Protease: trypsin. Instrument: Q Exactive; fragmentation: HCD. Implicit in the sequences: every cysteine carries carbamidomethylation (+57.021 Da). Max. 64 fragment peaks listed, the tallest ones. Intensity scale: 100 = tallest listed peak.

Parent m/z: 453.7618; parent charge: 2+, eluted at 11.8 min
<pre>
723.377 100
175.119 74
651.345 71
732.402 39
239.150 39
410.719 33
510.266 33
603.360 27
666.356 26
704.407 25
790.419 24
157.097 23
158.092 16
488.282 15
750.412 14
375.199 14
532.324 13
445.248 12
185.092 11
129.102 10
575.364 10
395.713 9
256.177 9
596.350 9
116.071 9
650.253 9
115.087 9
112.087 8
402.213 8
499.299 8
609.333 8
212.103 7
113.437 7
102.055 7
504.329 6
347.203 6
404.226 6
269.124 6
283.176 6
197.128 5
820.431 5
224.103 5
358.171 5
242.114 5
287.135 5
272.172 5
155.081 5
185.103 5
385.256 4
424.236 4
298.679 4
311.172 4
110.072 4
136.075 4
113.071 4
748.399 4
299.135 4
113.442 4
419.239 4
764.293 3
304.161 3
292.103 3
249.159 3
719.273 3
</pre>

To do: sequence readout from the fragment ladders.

From precursor m/z 453.7618 and charge 2+, the neutral mass comes to 905.509 Da.

y series | from C-terminus | start H2O + H+ (19.018):
y1 175.119: +156.101 = R
y2 304.161: +129.042 = E
y3 375.199: +71.038 = A
y4 488.282: +113.083 = L/I
y5 651.345: +163.063 = Y
Taking the last y ion from MH+ leaves 255.17 = a gap that fits R + V (order open)

b series read N-terminus first; origin at a proton (1.007):
b2 256.177: +255.170 = a gap that fits R + V (order open)
b3 419.239: +163.062 = Y
b4 532.324: +113.085 = L/I
b5 603.360: +71.036 = A
b6 732.402: +129.042 = E
Interval from the last b ion to the full peptide (MH+ less H2O): 156.10 = R

These steps get as far as [gap 255.170]YLAER, leaving the gaps open. Mass does not tell L from I, so L stands for either.

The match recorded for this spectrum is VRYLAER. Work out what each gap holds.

Gap 255.170 -> VR (255.170)
Total: 905.508 Da calculated, 905.509 Da from the precursor.

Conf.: secure, 99%
Fragment assignments:
102.055,immonium E
112.087,immonium R-NH3
136.075,immonium Y
158.092,y1-NH3+
175.119,y1+
239.150,b2-NH3+
256.177,b2+
287.135,y2-NH3+
304.161,y2+
358.171,y3-NH3+
375.199,y3+
395.713,y6-NH3++
402.213,b3-NH3+
404.226,y6++
419.239,b3+
445.248,p-NH3++
488.282,y4+
504.329,a4+
532.324,b4+
575.364,a5+
603.360,b5+
651.345,y5+
704.407,a6+
732.402,b6+
790.419,y6-NH3+